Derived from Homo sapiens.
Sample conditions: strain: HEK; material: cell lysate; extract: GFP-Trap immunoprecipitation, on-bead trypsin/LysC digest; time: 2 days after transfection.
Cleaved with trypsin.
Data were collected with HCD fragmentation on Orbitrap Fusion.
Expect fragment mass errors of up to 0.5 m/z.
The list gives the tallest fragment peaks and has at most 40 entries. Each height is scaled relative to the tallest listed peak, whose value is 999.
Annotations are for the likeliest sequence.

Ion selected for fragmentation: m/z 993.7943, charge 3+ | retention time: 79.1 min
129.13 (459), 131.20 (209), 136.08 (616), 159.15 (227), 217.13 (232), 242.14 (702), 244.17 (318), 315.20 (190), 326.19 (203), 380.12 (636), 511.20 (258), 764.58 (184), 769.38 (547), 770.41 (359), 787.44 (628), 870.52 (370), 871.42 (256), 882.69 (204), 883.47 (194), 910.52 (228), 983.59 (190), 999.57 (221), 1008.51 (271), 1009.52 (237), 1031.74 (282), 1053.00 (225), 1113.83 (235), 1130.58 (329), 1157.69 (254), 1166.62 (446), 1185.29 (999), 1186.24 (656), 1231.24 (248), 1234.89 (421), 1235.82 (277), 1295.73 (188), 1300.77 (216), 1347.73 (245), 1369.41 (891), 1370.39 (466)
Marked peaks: no ion series assigned
Candidate: none found
Measured neutral mass: 2978.361 Da